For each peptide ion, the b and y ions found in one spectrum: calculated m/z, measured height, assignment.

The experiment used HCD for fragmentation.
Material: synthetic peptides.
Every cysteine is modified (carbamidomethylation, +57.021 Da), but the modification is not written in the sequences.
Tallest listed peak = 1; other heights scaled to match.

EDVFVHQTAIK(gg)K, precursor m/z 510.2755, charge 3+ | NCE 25
147.113 / 0.02 y1+
245.077 / 0.08 b2+
344.145 / 0.02 b3+
389.251 / 0.08 y2+
470.272 / 0.36 y7++
502.335 / 0.14 y3+
519.806 / 0.50 y8++
573.372 / 0.09 y4+
593.341 / 1.00 y9++
642.875 / 0.27 y10++
674.420 / 0.06 y5+
700.388 / 0.09 y11++
802.478 / 0.07 y6+

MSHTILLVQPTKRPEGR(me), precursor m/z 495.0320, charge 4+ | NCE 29
189.135 / 0.03 y1+
246.156 / 0.04 y2+
318.854 / 0.06 y8+++
356.139 / 0.01 b3+
394.563 / 0.02 y10+++
398.723 / 0.02 b7++
429.251 / 0.05 y7++
457.186 / 0.03 b4+
472.251 / 0.02 y4+
477.778 / 1.00 y8++
541.807 / 0.31 y9++
570.270 / 0.06 b5+
591.341 / 0.21 y10++
647.883 / 0.09 y11++
683.354 / 0.16 b6+
704.425 / 0.03 y12++
796.439 / 0.19 b7+
895.507 / 0.05 b8+

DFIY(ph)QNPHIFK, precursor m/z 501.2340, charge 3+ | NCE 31
147.113 / 0.51 y1+
263.103 / 0.52 b2+
294.181 / 0.53 y2+
321.192 / 0.20 y5++
407.265 / 0.27 y3+
544.324 / 0.24 y4+
563.758 / 0.52 y8++
620.300 / 0.52 y9++
641.377 / 1.00 y5+
755.420 / 0.30 y6+
883.478 / 0.20 y7+
1126.508 / 0.20 y8+

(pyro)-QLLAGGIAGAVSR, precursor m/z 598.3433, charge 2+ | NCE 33
175.119 / 0.09 y1+
225.123 / 0.03 b2+
262.151 / 0.13 y2+
338.207 / 0.67 b3+
361.219 / 0.10 y3+
409.245 / 0.26 b4+
432.257 / 0.06 y4+
466.266 / 0.27 b5+
489.278 / 0.53 y5+
523.287 / 0.37 b6+
560.315 / 1.00 y6+
636.372 / 0.05 b7+
673.399 / 0.18 y7+
707.409 / 0.02 b8+
730.421 / 0.36 y8+
764.430 / 0.01 b9+
787.442 / 0.98 y9+
858.479 / 0.35 y10+

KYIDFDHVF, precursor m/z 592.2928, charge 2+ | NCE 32
166.086 / 0.11 y1+
265.155 / 0.17 y2+
292.166 / 0.16 b2+
402.214 / 0.23 y3+
405.250 / 0.12 b3+
460.219 / 1.00 b7++
509.753 / 0.11 b8++
517.241 / 0.07 y4+
520.277 / 0.12 b4+
664.309 / 0.11 y5+
667.345 / 0.05 b5+
779.336 / 0.21 y6+
782.372 / 0.83 b6+
892.420 / 0.36 y7+
919.431 / 0.60 b7+
1018.499 / 0.01 b8+
1055.483 / 0.28 y8+

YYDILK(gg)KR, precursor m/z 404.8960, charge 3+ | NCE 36
175.119 / 0.37 y1+
273.180 / 0.02 y3++
303.214 / 0.31 y2+
327.134 / 0.01 b2+
329.722 / 0.20 y4++
386.264 / 0.15 y5++
442.161 / 0.04 b3+
443.777 / 0.11 y6++
525.309 / 0.04 y7++
545.352 / 0.72 y3+
658.436 / 1.00 y4+
771.520 / 0.28 y5+
886.547 / 0.27 y6+

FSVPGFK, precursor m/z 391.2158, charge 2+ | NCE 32
147.113 / 0.07 y1+
224.631 / 0.03 y4++
235.108 / 0.13 b2+
294.181 / 0.13 y2+
351.203 / 0.12 y3+
448.255 / 1.00 y4+
547.324 / 0.14 y5+
634.356 / 0.17 y6+

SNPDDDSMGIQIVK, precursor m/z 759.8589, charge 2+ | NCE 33
147.113 / 0.32 y1+
202.082 / 0.43 b2+
246.181 / 0.33 y2+
299.135 / 0.01 b3+
359.265 / 0.20 y3+
487.324 / 0.26 y4+
600.408 / 0.06 y5+
644.216 / 0.02 b6+
657.429 / 0.42 y6+
659.321 / 1.00 y12++
788.470 / 0.20 y7+
875.502 / 0.30 y8+
990.529 / 0.19 y9+
1105.556 / 0.29 y10+
1220.583 / 0.33 y11+
1317.635 / 0.27 y12+

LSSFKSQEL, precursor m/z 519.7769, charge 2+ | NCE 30
132.102 / 1.00 y1+
201.123 / 0.84 b2+
261.145 / 0.32 y2+
288.155 / 0.03 b3+
389.708 / 0.03 b7++
419.719 / 0.02 y7++
454.230 / 0.18 b8++
463.235 / 0.02 y8++
604.330 / 0.25 y5+
650.351 / 0.06 b6+
751.398 / 0.26 y6+
778.409 / 0.12 b7+
838.430 / 1.00 y7+
907.452 / 0.56 b8+
925.463 / 0.66 y8+

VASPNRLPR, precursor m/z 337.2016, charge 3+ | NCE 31
171.113 / 0.07 b2+
175.119 / 0.26 y1+
271.182 / 0.02 y4++
272.172 / 0.15 y2+
328.204 / 0.01 y5++
376.730 / 0.22 y6++
385.256 / 0.08 y3+
420.246 / 0.53 y7++
455.764 / 1.00 y8++
752.453 / 0.01 y6+

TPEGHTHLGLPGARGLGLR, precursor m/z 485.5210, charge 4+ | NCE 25
175.119 / 0.03 y1+
199.108 / 0.14 b2+
299.519 / 0.07 y9+++
328.150 / 0.04 b3+
380.672 / 0.11 b7++
385.172 / 0.01 b4+
393.916 / 0.03 y12+++
437.214 / 0.12 b8++
439.602 / 0.12 y13+++
448.775 / 0.43 y9++
465.725 / 0.06 b9++
473.284 / 0.08 y14+++
475.585 / 0.01 b14+++
505.317 / 0.05 y10++
515.330 / 0.02 y5+
518.971 / 0.11 y15+++
522.231 / 0.02 b5+
522.267 / 0.07 b10++
533.828 / 0.67 y11++
537.978 / 0.33 y16+++
551.294 / 0.02 b17+++
580.992 / 1.00 y17+++
588.988 / 0.02 b18+++
590.370 / 0.49 y12++
613.343 / 1.00 y18+++
623.278 / 0.02 b6+
658.899 / 0.10 y13++
709.423 / 0.06 y14++
760.337 / 0.04 b7+
806.463 / 0.01 y16++

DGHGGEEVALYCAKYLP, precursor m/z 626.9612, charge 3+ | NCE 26
116.071 / 1.00 y1+
229.155 / 0.06 y2+
310.115 / 0.04 b3+
391.159 / 0.05 b8++
426.678 / 0.09 b9++
483.220 / 0.04 b10++
644.767 / 0.05 b12++
680.285 / 0.03 b13++
682.243 / 0.13 b7+
744.333 / 0.12 b14++
781.311 / 0.17 b8+
825.865 / 0.88 b15++
852.348 / 0.26 b9+
882.406 / 0.53 b16++
914.444 / 0.08 y7+
965.432 / 0.23 b10+
1128.496 / 0.12 b11+

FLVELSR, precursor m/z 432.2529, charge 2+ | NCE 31
175.119 / 0.08 y1+
261.160 / 0.16 b2+
262.151 / 0.03 y2+
375.235 / 0.17 y3+
504.278 / 0.36 y4+
603.346 / 1.00 y5+
716.430 / 0.18 y6+